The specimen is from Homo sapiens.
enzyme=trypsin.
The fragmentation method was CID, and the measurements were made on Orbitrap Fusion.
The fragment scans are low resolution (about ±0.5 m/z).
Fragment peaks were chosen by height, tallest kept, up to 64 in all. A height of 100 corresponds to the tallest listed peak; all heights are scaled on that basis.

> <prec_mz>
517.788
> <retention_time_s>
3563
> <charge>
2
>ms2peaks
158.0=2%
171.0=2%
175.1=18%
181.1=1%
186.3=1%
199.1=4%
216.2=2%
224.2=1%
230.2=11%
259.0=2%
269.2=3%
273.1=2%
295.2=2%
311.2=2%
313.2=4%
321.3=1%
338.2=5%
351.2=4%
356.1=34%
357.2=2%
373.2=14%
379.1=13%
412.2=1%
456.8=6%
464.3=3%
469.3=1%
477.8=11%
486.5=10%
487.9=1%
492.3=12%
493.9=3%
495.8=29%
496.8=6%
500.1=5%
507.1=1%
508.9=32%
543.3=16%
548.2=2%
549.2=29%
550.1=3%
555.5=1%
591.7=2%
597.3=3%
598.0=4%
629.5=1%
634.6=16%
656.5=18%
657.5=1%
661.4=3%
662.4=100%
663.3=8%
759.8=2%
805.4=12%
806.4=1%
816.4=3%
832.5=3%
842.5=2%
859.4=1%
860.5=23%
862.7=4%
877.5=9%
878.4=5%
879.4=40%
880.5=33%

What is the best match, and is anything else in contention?
(+229.16)-C(+45.99)LGIPTR
ID confidence: high

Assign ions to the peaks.
158.0 y1-NH3, 175.1 y1, 351.2 a1, 373.2 y3, 379.1 b1, 464.3 a2, 486.5 y4, 492.3 b2, 508.9 precursor-H2O++, 543.3 y5, 549.2 b3, 550.1 b3 M+1, 656.5 y6, 657.5 y6 M+1, 662.4 b4, 663.3 b4 M+1, 832.5 a6, 860.5 b6

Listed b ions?
b1, b2, b3, b4 and b6.

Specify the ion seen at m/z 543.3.
At m/z 543.3: y5, corresponding to the last 5 residues (GIPTR), charge 1+.